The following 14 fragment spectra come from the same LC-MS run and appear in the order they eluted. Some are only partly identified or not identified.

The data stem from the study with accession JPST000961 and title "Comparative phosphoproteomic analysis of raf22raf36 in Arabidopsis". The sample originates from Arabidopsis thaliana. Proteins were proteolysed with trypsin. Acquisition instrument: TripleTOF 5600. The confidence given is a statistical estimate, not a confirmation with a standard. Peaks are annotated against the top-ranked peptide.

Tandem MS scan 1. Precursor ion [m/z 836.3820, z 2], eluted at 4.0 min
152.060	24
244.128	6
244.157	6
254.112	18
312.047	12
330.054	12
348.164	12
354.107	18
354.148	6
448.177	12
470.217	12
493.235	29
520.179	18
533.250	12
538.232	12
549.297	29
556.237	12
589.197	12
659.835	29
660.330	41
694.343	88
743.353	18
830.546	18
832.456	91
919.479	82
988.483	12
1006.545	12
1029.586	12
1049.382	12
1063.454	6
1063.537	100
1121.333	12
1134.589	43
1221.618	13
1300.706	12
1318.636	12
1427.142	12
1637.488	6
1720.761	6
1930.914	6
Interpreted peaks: 354.11 [b3], 520.18 [b5-H2O], 549.30 [y5], 659.84 [y14++], 694.34 [y15-H3PO4++], 832.46 [y8], 919.48 [y9], 1063.54 [y11], 1134.59 [y12], 1221.62 [y13], 1318.64 [y14]
Sequence: VSS(+79.97)PSAGSSPSVSSSIR, strong
Chemical formula: C64H111N20O30P
Observed mass: 1670.749 Da
Residues the ladder does not order: V1-S3, G7-S8, P10-V12, S13-R17

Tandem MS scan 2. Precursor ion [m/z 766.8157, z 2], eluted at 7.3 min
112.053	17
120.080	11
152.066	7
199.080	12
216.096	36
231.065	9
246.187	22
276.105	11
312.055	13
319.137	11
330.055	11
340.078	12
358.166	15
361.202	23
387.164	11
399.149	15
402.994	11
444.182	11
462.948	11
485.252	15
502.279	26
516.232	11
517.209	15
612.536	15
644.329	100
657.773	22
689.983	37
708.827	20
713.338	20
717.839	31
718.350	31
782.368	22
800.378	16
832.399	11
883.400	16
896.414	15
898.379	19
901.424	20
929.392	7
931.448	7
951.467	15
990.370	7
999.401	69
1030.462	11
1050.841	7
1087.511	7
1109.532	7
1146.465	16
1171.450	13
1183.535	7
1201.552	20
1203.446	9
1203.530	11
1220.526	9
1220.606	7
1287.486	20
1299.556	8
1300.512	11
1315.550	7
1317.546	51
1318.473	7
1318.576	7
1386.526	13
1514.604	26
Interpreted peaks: 120.08 [imm(F)], 216.10 [b2], 361.20 [y3], 387.16 [b4], 399.15 [int. PADD], 517.21 [b5-NH3], 644.33 [y6], 713.34 [y7-H3PO4], 717.84 [precursor-H3PO4++], 800.38 [y8-H3PO4], 901.42 [y9-H3PO4], 999.40 [y9], 1146.47 [y10], 1300.51 [y12-NH3], 1317.55 [y12], 1386.53 [b13]
Sequence: SQNGFTSS(+79.97)PADDVK, strong
Chemical formula: C60H94N17O28P
Observed mass: 1531.617 Da
Residues the ladder does not order: S1-Q2, N3-G4, T6-S8, P9-D11, D12-V13

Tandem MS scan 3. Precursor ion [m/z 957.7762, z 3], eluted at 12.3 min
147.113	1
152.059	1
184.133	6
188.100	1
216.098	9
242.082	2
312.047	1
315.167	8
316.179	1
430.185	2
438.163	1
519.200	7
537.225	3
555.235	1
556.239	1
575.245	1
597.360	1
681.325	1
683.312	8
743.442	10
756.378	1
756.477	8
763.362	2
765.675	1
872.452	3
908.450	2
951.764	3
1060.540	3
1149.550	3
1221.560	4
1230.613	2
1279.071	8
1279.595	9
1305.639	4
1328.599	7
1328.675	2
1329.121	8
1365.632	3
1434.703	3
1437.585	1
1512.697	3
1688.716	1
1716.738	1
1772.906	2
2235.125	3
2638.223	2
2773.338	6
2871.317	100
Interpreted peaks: 147.11 [y1], 188.10 [a2], 216.10 [b2], 315.17 [b3], 430.19 [b4], 556.24 [b6-H2O], 743.44 [y6], 872.45 [y7], 951.76 [precursor-H2O+++], 1060.54 [y9], 1149.55 [y20++], 1221.56 [y22++], 1279.07 [y23++], 1279.60 [y24-H3PO4++], 1305.64 [y12], 1328.60 [y24++], 1434.70 [y13], 1772.91 [y16], 2638.22 [y24-H2O]
Sequence: SQVDGSTEQS(+79.97)PKLESASSTEPEELKK, moderate or SQVDGS(+79.97)TEQSPKLESASSTEPEELKK, very weak or SQVDGST(+79.97)EQSPKLESASSTEPEELKK, very weak
Observed mass: 2870.307 Da

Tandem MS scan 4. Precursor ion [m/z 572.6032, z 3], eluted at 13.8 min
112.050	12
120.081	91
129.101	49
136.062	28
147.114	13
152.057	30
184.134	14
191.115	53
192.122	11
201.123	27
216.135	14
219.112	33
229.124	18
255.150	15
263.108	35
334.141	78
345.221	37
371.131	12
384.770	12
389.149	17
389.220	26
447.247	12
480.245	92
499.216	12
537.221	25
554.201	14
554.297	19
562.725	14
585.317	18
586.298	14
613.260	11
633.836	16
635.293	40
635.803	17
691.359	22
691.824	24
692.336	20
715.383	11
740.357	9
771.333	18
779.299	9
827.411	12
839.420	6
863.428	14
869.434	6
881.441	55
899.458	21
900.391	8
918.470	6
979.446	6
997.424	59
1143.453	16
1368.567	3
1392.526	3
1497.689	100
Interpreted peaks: 120.08 [imm(F)], 129.10 [y1-H2O], 147.11 [y1], 191.12 [a2], 216.14 [int. SK], 219.11 [b2], 334.14 [b3], 499.22 [y9++], 586.30 [y12-H3PO4++], 613.26 [y5], 635.29 [y12++], 691.82 [y13++], 771.33 [y7], 899.46 [y9-H3PO4], 997.42 [y9], 1497.69 [y14]
Sequence: AFDLGSKPEGTST(+79.97)PTK, weak or AFDLGSKPEGTS(+79.97)TPTK, weak
Observed mass: 1714.788 Da

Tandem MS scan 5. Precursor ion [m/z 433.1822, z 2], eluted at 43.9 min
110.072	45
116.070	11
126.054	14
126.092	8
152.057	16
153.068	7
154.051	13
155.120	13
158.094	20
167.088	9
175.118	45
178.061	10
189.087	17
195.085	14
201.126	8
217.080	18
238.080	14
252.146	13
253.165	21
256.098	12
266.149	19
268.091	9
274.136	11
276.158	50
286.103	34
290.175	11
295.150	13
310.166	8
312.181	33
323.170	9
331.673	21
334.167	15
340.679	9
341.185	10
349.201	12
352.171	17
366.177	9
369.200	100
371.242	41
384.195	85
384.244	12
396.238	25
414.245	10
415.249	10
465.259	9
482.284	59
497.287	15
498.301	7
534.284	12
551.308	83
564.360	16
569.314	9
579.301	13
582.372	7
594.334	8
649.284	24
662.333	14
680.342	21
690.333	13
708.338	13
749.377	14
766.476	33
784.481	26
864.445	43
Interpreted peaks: 110.07 [imm(H)], 158.09 [y1-NH3], 175.12 [y1], 189.09 [a2], 217.08 [b2], 276.16 [y5-H3PO4++], 286.10 [b3-H3PO4], 295.15 [y2-NH3], 312.18 [y2], 340.68 [y6-H3PO4++], 352.17 [y3-NH3], 369.20 [y3], 384.20 [precursor-H3PO4++], 465.26 [y4-NH3], 482.28 [y4], 551.31 [y5-H3PO4], 649.28 [y5], 680.34 [y6-H3PO4]
Sequence: SES(+79.97)LGHR, very strong
Chemical formula: C31H53N12O15P
Observed mass: 864.350 Da
Residues the ladder does not order: S1-E2

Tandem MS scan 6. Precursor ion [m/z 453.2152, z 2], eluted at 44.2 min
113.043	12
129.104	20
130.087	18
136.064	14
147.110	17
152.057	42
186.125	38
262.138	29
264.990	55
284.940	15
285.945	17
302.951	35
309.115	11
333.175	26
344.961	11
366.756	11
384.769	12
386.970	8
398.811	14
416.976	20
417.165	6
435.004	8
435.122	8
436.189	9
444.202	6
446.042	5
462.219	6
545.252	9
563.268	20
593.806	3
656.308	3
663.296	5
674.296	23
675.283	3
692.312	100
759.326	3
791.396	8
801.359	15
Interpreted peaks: 129.10 [y1-H2O], 130.09 [y1-NH3], 147.11 [y1], 186.13 [a2], 262.14 [y2], 333.18 [y3], 444.20 [b4], 462.22 [y4], 545.25 [y5-H2O], 563.27 [y5], 674.30 [y6-H2O], 675.28 [y6-NH3], 692.31 [y6], 759.33 [b7]
Sequence: NVETEADK, very strong
Chemical formula: C36H60N10O17
Protein match: ATP synthase subunit b, chloroplastic (atpF, P56759)
Taxon: Arabidopsis thaliana
Observed mass: 904.416 Da
Residues the ladder does not order: N1-V2

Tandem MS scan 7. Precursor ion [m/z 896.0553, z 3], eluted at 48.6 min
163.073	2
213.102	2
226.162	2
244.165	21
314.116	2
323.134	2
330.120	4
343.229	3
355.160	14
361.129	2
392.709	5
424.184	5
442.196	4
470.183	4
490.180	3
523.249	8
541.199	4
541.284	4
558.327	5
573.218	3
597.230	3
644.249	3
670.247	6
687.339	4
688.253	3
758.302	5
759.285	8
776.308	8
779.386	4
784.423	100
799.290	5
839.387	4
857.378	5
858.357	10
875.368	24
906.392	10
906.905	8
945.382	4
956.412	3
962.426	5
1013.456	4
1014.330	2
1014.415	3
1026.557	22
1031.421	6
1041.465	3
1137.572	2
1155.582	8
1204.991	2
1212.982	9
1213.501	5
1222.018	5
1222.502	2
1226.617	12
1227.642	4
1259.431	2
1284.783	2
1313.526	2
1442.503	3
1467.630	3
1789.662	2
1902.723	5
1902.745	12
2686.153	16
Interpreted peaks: 244.17 [y2], 343.23 [y3], 355.16 [int. PEQ], 361.13 [b4], 392.71 [y7++], 442.20 [int. PEQS], 490.18 [b5], 558.33 [y5], 573.22 [b6-H2O], 644.25 [b7-H2O], 687.34 [y12++], 758.30 [b8-H2O], 759.29 [b8-NH3], 776.31 [b8], 779.39 [y14++], 784.42 [y7], 857.38 [b9-H2O], 858.36 [b9-NH3], 875.37 [b9], 906.39 [y16++], 945.38 [b10-NH3], 1026.56 [y9], 1031.42 [b11-H3PO4], 1137.57 [y10-H2O], 1155.58 [y10], 1226.62 [y11], 1442.50 [b14-H2O], 1789.66 [b17], 1902.72 [b18], 2686.15 [precursor]
Sequence: TSGDETANVSS(+79.97)PSM(+15.99)AEELPEQSVPK, strong
Chemical formula: C106H173N28O49PS
Observed mass: 2685.144 Da
Residues the ladder does not order: T1-D4, T6-N8, S10-S11, P12-S13, P19-E20, Q21-S22, P24-K25

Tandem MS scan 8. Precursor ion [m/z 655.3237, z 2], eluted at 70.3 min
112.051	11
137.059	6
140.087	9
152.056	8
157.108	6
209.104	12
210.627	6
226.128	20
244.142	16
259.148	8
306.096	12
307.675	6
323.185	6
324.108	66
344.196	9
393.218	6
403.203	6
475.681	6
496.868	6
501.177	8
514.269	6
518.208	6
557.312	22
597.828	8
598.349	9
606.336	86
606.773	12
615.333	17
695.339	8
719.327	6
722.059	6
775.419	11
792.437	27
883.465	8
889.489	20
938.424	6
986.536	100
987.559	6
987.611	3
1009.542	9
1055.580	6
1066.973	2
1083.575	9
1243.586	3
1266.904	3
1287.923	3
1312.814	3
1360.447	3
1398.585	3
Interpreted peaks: 157.11 [y1-H2O], 226.13 [b2-H3PO4], 259.15 [b5-H3PO4++], 306.10 [b2-H2O], 307.68 [b6-H3PO4++], 323.19 [b3-H3PO4], 324.11 [b2], 501.18 [b4-NH3], 518.21 [b4], 606.34 [precursor-H3PO4++], 775.42 [y7-NH3], 792.44 [y7], 889.49 [y8], 986.54 [y9], 1055.58 [y10-H3PO4]
Sequence: RS(+79.97)PPPPPPTQR, very strong
Chemical formula: C54H89N18O18P
Observed mass: 1308.633 Da
Residues the ladder does not order: R1-S2, P5-R11

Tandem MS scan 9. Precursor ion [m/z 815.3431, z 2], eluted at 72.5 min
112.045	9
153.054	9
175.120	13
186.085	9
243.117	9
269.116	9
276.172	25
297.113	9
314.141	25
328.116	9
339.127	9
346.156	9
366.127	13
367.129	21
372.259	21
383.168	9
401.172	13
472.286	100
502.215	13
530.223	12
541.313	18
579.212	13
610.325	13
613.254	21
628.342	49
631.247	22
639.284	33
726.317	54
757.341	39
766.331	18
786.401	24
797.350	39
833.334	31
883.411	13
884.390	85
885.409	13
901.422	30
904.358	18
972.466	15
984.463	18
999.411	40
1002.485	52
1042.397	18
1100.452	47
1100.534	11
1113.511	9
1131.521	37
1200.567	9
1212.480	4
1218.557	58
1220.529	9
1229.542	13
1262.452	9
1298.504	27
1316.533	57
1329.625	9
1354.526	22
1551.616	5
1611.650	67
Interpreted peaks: 175.12 [y1], 186.09 [b2], 276.17 [y2], 297.11 [b3-NH3], 314.14 [b3], 383.17 [b4-H2O], 401.17 [b4], 472.29 [y4], 530.22 [b5], 541.31 [y5-H3PO4], 613.25 [b6-H2O], 628.34 [y6-H3PO4], 639.28 [y5], 726.32 [y6], 786.40 [y8-H3PO4], 797.35 [y7], 833.33 [b8], 884.39 [y8], 901.42 [y9-H3PO4], 904.36 [b9], 999.41 [y9], 1002.49 [y10-H3PO4], 1100.45 [y10], 1131.52 [y11-H3PO4], 1212.48 [y11-NH3], 1218.56 [y12-H3PO4], 1298.50 [y12-H2O], 1316.53 [y12], 1354.53 [b13]
Sequence: ANQSETDSASS(+79.97)PVTR, very strong
Chemical formula: C60H101N20O31P
Observed mass: 1628.672 Da
Residues the ladder does not order: A1-N2, P12-V13

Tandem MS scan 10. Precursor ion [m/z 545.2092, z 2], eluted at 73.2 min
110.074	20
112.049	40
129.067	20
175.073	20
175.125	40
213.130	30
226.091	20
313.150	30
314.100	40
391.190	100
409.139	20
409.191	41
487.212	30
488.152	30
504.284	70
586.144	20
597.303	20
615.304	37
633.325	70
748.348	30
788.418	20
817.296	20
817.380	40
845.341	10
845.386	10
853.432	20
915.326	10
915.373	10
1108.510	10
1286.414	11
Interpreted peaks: 175.07 [b2], 391.19 [y3], 409.19 [y7-H3PO4++], 504.28 [y4], 586.14 [b5], 615.30 [y5-H2O], 633.33 [y5], 748.35 [y6], 817.38 [y7-H3PO4]
Sequence: SSS(+79.97)DEISER, very strong
Chemical formula: C38H65N12O23P
Observed mass: 1088.404 Da
Residues the ladder does not order: S7-R9

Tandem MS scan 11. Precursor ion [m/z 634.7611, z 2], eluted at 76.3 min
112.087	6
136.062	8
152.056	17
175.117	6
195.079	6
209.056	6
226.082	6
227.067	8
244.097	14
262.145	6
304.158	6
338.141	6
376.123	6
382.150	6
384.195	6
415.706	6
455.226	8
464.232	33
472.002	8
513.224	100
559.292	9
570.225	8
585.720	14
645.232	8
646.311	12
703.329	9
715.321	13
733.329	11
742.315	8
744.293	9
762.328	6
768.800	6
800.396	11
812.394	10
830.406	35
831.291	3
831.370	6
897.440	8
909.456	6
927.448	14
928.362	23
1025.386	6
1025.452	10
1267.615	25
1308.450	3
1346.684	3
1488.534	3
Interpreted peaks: 112.09 [imm(R-NH3)], 175.12 [y1], 226.08 [b2-H2O], 227.07 [b2-NH3], 244.10 [b2], 304.16 [y2], 415.71 [y8-H3PO4++], 464.23 [y9-H3PO4++], 513.22 [y9++], 559.29 [y5-H3PO4], 570.23 [y4], 646.31 [y6-H3PO4], 733.33 [y7-H3PO4], 744.29 [y6], 830.41 [y8-H3PO4], 927.45 [y9-H3PO4], 928.36 [y8]
Sequence: ENPPSSSS(+79.97)VER, moderate or ENPPSS(+79.97)SSVER, very weak or ENPPSSS(+79.97)SVER, very weak
Observed mass: 1267.508 Da

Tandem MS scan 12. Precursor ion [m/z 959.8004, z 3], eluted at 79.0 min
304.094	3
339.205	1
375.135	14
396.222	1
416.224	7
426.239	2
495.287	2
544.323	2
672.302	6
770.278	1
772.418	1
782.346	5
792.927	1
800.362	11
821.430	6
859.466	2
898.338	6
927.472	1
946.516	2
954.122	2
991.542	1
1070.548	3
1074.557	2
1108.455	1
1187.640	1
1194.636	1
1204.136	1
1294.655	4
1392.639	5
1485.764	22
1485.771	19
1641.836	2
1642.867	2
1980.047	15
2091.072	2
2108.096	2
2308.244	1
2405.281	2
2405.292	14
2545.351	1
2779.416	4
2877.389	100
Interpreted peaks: 304.09 [b3-H3PO4], 339.21 [int. LQP], 375.14 [b4-H3PO4], 396.22 [int. PLQG], 416.22 [y4], 544.32 [y5], 672.30 [b7-H3PO4], 770.28 [b7], 772.42 [y7], 792.93 [y16++], 800.36 [b8-H3PO4], 821.43 [y17++], 859.47 [y8], 898.34 [b8], 954.12 [precursor-NH3+++], 1074.56 [y10], 1108.46 [b10], 1187.64 [y11], 1194.64 [y24-NH3++], 1294.66 [b13-H3PO4], 1392.64 [b13], 1485.76 [y15], 1641.84 [y17], 1980.05 [y20], 2091.07 [y21-NH3], 2108.10 [y21], 2308.24 [y23], 2405.28 [y24], 2545.35 [y26-H2O], 2877.39 [precursor]
Sequence: S(+79.97)M(+15.99)SAPSLQPLQGVPSGGLQSSEVKPSGR, weak or SM(+15.99)S(+79.97)APSLQPLQGVPSGGLQSSEVKPSGR, weak
Observed mass: 2876.379 Da

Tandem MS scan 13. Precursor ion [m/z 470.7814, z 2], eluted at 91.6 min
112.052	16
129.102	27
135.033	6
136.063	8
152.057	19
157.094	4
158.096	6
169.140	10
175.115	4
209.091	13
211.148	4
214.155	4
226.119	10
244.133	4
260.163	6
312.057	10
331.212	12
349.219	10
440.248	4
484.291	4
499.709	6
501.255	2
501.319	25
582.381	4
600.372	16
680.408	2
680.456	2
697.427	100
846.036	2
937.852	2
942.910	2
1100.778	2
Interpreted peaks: 175.12 [y1], 226.12 [b2-H2O], 244.13 [b2], 331.21 [y3], 349.22 [y7++], 440.25 [b4], 484.29 [y5-NH3], 501.32 [y5], 600.37 [y6], 680.41 [y7-NH3], 697.43 [y7]
Sequence: DKPVGLGVR, very strong
Chemical formula: C41H73N13O12
Protein match: Peroxiredoxin-2E, chloroplastic (PRXIIE, Q949U7)
Taxon: Arabidopsis thaliana
Observed mass: 939.548 Da
Residues the ladder does not order: D1-K2, G5-L6, G7-V8

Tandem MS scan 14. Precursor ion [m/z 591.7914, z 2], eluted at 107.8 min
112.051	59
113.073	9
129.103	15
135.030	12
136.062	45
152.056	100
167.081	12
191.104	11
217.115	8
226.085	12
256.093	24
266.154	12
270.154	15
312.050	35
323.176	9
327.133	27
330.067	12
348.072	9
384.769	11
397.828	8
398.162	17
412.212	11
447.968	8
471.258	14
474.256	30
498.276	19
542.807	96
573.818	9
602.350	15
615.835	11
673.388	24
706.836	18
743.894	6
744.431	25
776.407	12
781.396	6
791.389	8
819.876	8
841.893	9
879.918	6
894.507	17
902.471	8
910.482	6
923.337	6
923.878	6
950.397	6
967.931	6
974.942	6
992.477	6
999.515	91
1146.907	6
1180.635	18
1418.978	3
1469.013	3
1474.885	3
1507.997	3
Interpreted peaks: 191.10 [y2], 474.26 [y5], 498.28 [b11-H3PO4++], 542.81 [precursor-H3PO4++], 602.35 [y6], 673.39 [y7], 744.43 [y8], 894.51 [b10-H3PO4], 992.48 [b10]
Sequence: LS(+79.97)SAAAKPSVTA, moderate or LSS(+79.97)AAAKPSVTA, very weak
Observed mass: 1181.568 Da